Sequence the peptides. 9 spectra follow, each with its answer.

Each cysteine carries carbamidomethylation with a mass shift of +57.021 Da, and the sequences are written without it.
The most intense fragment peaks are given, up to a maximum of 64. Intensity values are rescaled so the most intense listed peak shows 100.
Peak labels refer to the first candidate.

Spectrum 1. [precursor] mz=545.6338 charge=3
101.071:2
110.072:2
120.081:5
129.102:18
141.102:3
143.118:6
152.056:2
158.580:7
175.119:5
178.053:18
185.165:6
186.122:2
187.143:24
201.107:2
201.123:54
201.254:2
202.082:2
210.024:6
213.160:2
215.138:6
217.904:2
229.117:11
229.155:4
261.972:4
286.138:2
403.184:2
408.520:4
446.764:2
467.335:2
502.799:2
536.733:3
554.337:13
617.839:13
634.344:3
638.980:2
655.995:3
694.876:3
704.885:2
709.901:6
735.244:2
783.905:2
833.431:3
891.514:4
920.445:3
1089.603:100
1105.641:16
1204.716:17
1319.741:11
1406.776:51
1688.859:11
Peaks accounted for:
* 891.514 = y8
* 502.799 = y9++
* 1105.641 = y10
* 1204.716 = y11
* 1319.741 = y12
* 1406.776 = y13
* 229.117 = b2
* 129.102 = y1-H2O
* 694.876 = y13-H2O++
* 201.123 = a2
* 403.184 = SDVT internal
* 101.071 = Q immonium
* 120.081 = F immonium
Suggested sequence: DLSDVTLGQFAGKRK
Probability: 0.90
Precursor error: +0.5 ppm
From protein: Thiol peroxidase (tpx, P0A864)
Position in protein: 34-48
Measured neutral mass: 1633.880 Da
Order taken from the database: D1-L2, G8-K15

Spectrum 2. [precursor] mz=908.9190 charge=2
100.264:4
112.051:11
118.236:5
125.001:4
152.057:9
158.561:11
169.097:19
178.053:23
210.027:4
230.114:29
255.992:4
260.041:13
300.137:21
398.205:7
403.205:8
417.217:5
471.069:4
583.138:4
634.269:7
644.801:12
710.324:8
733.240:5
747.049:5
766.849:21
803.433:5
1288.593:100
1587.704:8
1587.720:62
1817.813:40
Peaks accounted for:
* 417.217 = y4
* 1288.593 = y12
* 644.801 = y12++
* 710.324 = y13++
* 1587.720 = y15
* 230.114 = b2
* 398.205 = b4
* 169.097 = PA internal
* 300.137 = PAM internal
Suggested sequence: TQPAMPANMELTDGGQR
Probability: 0.90
Precursor error: -0.5 ppm
From protein: Outer-membrane lipoprotein LolB (lolB, P61321)
Position in protein: 180-196
Measured neutral mass: 1815.823 Da
Order taken from the database: T1-Q2, P3-A4, P6-D13, G14-R17

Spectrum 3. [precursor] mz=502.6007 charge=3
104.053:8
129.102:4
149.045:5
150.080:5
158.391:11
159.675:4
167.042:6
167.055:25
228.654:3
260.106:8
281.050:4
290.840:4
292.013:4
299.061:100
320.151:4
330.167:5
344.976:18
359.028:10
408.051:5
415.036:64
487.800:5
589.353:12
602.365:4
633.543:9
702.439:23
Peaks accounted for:
* 589.353 = y5
* 702.439 = y6
* 260.106 = b2
* 129.102 = y1-H2O
* 104.053 = M immonium
Suggested sequence: MQLNSTEISELIK
Probability: 0.90
Precursor error: -0.3 ppm
From protein: ATP synthase subunit alpha (atpA, P0ABB2)
Position in protein: 1-13
Measured neutral mass: 1504.780 Da
Order taken from the database: M1-Q2, L3-E7, S9-K13

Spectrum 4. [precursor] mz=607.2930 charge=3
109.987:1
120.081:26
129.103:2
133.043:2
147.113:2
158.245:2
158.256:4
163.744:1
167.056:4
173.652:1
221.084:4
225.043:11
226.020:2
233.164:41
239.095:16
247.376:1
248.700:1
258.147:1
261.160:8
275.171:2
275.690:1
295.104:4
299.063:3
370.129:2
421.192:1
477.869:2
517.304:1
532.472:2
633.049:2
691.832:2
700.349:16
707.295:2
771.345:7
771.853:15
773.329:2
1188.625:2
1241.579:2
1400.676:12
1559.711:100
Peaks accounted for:
* 147.113 = y1
* 275.171 = y2
* 517.304 = y4
* 700.349 = y12++
* 1559.711 = y13
* 261.160 = b2
* 421.192 = b3
* 129.103 = y1-H2O
* 258.147 = y2-NH3
* 691.832 = y12-NH3++
* 771.345 = y13-H2O++
* 771.853 = y13-NH3++
* 233.164 = a2
* 120.081 = F immonium
* 133.043 = C(cam) immonium
Suggested sequence: FICGTQDSHKELEQK
Probability: 0.90
Precursor error: +0.1 ppm
From protein: 2-amino-3-ketobutyrate coenzyme A ligase (kbl, P0AB78)
Position in protein: 81-95
Measured neutral mass: 1818.857 Da
Order taken from the database: F1-I2, G4-E11, L12-E13

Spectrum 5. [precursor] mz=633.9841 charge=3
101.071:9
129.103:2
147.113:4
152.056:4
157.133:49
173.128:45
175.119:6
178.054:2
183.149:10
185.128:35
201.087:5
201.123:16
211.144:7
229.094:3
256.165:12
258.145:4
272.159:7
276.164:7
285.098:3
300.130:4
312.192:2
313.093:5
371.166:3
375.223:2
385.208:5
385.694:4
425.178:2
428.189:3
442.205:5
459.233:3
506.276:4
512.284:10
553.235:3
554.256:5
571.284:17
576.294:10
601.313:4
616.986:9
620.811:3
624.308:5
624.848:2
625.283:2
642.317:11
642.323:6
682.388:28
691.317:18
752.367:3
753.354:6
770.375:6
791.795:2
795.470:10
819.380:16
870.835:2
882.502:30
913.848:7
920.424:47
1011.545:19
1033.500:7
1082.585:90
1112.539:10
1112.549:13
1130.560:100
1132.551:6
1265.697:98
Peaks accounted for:
* 175.119 = y1
* 576.294 = y4
* 691.317 = y5
* 819.380 = y6
* 920.424 = y7
* 1033.500 = y8
* 1130.560 = y9
* 201.123 = b2
* 272.159 = b3
* 571.284 = b6
* 642.323 = b7
* 770.375 = b8
* 1112.549 = y9-H2O
* 620.811 = y10-H2O++
* 554.256 = b6-NH3
* 624.308 = b7-H2O
* 752.367 = b8-H2O
* 753.354 = b8-NH3
* 173.128 = a2
* 300.130 = ANN internal
* 312.192 = PLT internal
* 371.166 = AANN internal
* 428.189 = NNAQ internal
* 101.071 = Q immonium
Suggested sequence: TVAANNAQPLTQDQCLR
Probability: 0.99
Precursor error: +1.9 ppm
From protein: Uncharacterized protein YjeJ (yjeJ, P39279)
Position in protein: 255-271
Measured neutral mass: 1898.930 Da
Order taken from the database: T1-V2, A4-N6, Q14-L16

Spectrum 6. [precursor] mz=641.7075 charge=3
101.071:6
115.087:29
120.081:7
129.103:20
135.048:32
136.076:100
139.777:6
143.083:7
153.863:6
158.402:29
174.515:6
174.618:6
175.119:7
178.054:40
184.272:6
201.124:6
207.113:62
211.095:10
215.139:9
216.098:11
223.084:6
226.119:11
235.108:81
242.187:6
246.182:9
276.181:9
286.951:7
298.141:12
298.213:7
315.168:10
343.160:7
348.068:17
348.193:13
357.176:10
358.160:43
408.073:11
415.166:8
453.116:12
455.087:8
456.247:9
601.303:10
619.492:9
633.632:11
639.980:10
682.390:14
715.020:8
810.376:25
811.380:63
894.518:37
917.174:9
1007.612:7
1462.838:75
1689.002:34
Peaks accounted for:
* 246.182 = y2
* 894.518 = y8
* 1007.612 = y9
* 682.390 = y12++
* 1462.838 = y13
* 1689.002 = y15
* 235.108 = b2
* 348.193 = b3
* 129.103 = y1-H2O
* 207.113 = a2
* 298.213 = ALL internal
* 343.160 = VDQ internal
* 357.176 = DQL internal
* 456.247 = LVDQ internal
* 101.071 = Q immonium
* 136.076 = Y immonium
Suggested sequence: YALLVDQLIGQHQVVVK
Probability: 0.90
Precursor error: +0.9 ppm
From protein: Chemotaxis protein CheA (cheA, P07363)
Position in protein: 592-608
Measured neutral mass: 1922.101 Da
Order taken from the database: Y1-A2, D6-L8, G10-V15, V16-K17

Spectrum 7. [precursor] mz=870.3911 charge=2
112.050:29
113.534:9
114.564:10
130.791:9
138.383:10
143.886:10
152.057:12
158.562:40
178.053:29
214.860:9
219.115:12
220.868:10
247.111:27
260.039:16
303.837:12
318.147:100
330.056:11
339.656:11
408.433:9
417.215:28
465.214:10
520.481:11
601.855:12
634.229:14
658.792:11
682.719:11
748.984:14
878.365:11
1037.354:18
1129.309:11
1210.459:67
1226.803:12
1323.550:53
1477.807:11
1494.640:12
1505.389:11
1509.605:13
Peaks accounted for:
* 465.214 = y4
* 1210.459 = y10
* 1323.550 = y11
* 247.111 = b2
* 318.147 = b3
* 417.215 = b4
* 219.115 = a2
Suggested sequence: M[Oxidation]VAVIDENNCIGCTK
Probability: 0.90
Precursor error: -0.7 ppm
From protein: Ion-translocating oxidoreductase complex subunit B (rsxB, P58323)
Position in protein: 108-122
Measured neutral mass: 1738.768 Da
Order taken from the database: M1-V2, D6-I11, G12-K15

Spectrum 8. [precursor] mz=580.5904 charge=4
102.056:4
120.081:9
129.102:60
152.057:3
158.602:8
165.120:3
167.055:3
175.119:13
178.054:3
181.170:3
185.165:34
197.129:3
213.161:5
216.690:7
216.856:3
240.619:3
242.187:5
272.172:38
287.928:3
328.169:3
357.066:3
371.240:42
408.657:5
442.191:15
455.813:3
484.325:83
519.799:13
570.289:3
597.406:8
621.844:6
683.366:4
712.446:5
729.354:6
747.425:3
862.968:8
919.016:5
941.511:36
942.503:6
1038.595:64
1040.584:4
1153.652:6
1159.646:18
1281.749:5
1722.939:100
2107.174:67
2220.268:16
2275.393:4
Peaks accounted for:
* 175.119 = y1
* 272.172 = y2
* 371.240 = y3
* 484.325 = y4
* 597.406 = y5
* 712.446 = y6
* 1038.595 = y10
* 519.799 = y10++
* 747.425 = y14++
* 2107.174 = y20
* 2220.268 = y21
* 213.161 = b2
* 941.511 = b9
* 1040.584 = b10
* 1153.652 = b11
* 1281.749 = b12
* 1722.939 = b17
* 185.165 = a2
* 242.187 = a3
* 197.129 = VP internal
* 442.191 = PGTAD internal
* 102.056 = E immonium
Suggested sequence: VLGRVTAEDVLKPGTADILVPR
Probability: 0.99
Precursor error: +0.1 ppm
From protein: DNA-directed RNA polymerase subunit beta' (rpoC, P0A8T8)
Position in protein: 839-860
Measured neutral mass: 2318.332 Da
Order taken from the database: G3-E8, P13-A16

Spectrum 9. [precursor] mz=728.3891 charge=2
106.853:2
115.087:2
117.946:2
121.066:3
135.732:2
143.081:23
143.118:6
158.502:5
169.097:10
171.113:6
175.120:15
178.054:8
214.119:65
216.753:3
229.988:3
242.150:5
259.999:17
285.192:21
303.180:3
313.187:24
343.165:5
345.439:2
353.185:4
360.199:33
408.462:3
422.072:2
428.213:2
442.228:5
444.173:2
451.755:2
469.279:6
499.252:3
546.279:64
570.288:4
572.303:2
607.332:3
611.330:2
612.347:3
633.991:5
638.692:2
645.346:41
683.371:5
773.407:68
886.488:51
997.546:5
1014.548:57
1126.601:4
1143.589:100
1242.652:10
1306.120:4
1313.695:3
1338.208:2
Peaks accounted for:
* 175.120 = y1
* 303.180 = y2
* 360.199 = y3
* 546.279 = y4
* 645.346 = y5
* 773.407 = y6
* 886.488 = y7
* 1014.548 = y8
* 1143.589 = y9
* 572.303 = y9++
* 1242.652 = y10
* 1313.695 = y11
* 143.081 = b2
* 214.119 = b3
* 313.187 = b4
* 442.228 = b5
* 570.288 = b6
* 683.371 = b7
* 115.087 = a2
* 285.192 = a4
* 143.118 = AV-CO internal
* 171.113 = AV internal
* 242.150 = QL internal
* 428.213 = AVEQ internal
* 469.279 = QLQV internal
* 499.252 = EQLQ internal
Suggested sequence: AAAVEQLQVWGQR
Probability: 0.99
Precursor error: +0.4 ppm
From protein: Signal recognition particle receptor FtsY (ftsY, P10121)
Position in protein: 334-346
Measured neutral mass: 1454.764 Da
Order taken from the database: none

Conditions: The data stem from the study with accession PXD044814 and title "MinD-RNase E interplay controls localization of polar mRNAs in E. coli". Sample origin: Escherichia coli. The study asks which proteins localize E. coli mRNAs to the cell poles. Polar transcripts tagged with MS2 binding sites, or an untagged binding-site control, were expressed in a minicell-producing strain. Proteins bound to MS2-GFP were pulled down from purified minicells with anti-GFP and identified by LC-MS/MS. Proteins were cut into peptides with trypsin. Mass spectrometer used: Q Exactive Plus. Charge deconvolution was applied to those fragments whose charge was readable.